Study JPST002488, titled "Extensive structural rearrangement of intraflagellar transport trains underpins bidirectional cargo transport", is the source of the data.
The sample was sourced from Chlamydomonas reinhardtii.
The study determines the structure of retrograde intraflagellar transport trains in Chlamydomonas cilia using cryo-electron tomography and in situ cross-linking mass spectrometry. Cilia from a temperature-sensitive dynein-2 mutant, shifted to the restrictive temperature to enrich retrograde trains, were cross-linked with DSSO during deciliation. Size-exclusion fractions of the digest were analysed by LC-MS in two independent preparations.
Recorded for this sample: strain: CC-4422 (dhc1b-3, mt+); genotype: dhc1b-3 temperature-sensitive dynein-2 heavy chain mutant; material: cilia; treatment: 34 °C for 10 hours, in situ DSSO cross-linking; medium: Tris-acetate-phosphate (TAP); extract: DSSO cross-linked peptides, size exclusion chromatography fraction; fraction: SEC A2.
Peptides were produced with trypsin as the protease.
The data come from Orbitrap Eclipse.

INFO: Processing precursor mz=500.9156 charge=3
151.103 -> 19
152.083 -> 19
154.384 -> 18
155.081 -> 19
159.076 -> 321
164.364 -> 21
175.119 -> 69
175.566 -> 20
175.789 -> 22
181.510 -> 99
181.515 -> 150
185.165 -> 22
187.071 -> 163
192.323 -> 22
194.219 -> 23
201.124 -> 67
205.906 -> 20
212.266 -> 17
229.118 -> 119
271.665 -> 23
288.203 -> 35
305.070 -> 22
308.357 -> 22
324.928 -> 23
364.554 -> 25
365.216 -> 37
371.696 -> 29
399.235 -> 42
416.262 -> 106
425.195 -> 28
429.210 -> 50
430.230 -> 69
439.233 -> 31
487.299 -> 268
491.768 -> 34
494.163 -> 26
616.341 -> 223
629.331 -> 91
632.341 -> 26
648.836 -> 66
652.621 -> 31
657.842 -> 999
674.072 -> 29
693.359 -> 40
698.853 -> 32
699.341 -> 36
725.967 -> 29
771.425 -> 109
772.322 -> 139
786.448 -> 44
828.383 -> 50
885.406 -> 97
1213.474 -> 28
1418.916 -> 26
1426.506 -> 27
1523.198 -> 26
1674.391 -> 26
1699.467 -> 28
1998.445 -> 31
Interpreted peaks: y1+ = 175.119 | y2+ = 288.203 | y3+ = 416.262 | y4+ = 487.299 | y5+ = 616.341 | y6++ = 365.216 | y7+ = 786.448 | y11++ = 629.331 | y12++ = 657.842 | y13++ = 693.359 | b2+ = 187.071 | b8+ = 772.322 | b9+ = 885.406 | y3-NH3+ = 399.235 | y12-H2O++ = 648.836 | a2+ = 159.076
Leading candidate: DAGGREEGLEAQLR
How sure: 99%
Formula: C60H101N21O24
Mass error: -5.2 ppm
Intensity explained: 63%
Cleavages seen: 10 of 13
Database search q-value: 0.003
From protein: Flagellar associated protein (CHLRE_05g245701v5, A0A2K3DS96)
Residues: 739-752
Neutral mass: 1499.725 Da